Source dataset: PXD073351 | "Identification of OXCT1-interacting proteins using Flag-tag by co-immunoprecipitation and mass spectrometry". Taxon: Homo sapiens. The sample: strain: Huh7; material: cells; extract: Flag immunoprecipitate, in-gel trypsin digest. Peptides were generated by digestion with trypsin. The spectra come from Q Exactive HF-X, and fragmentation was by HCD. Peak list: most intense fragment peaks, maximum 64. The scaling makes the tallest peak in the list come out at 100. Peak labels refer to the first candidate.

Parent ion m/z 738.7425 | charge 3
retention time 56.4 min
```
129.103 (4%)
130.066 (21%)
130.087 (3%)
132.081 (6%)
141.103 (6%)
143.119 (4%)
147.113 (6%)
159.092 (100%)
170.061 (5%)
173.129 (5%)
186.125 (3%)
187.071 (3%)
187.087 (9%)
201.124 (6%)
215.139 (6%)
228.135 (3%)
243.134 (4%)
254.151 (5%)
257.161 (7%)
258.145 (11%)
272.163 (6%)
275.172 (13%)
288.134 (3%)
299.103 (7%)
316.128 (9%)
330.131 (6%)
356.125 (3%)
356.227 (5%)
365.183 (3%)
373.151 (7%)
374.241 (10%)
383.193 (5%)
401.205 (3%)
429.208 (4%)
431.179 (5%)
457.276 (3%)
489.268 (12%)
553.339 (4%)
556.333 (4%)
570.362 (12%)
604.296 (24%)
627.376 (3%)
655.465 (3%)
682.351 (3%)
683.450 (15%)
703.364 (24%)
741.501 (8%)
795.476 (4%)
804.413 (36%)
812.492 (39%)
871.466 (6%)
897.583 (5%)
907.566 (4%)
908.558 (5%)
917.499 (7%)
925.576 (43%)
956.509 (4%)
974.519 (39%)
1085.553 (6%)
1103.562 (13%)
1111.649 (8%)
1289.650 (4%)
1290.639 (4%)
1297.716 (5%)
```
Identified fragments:
y1+	147.113
y2+	275.172
y3+	374.241
y4+	489.268
y5+	604.296
y6+	703.364
y7+	804.413
y8+	917.499
y9+	974.519
y10+	1103.562
y11+	1289.650
b3+	356.227
b4+	457.276
b5+	570.362
b6+	683.450
b7+	812.492
b8+	925.576
b9+	1111.649
b9++	556.333
b11+	1297.716
y1-H2O+	129.103
y1-NH3+	130.087
y2-H2O+	257.161
y2-NH3+	258.145
y9-H2O+	956.509
y10-H2O+	1085.553
b5-NH3+	553.339
b8-H2O+	907.566
a8+	897.583
internal-TV-CO	173.129
internal-EG	187.071
internal-TV	201.124
internal-LT	215.139
internal-VQ	228.135
internal-IE	243.134
internal-GLT-H2O	254.151
internal-GLT	272.163
internal-WE-CO	288.134
internal-WE	316.128
internal-VDD	330.131
internal-WEG	373.151
internal-EGLT	401.205
internal-TVDD	431.179
imm(W)	159.092
Ranking:
  K[+57.0215]GLTLIELWEGLTVDDVQK | possible, 50%
  [+57.0215]-KGLTLIELWEGLTVDDVQK | unlikely, 20%
  something unlisted | unlikely, 30%
These differ only in where the modification sits.
Measured neutral mass: 2213.206 Da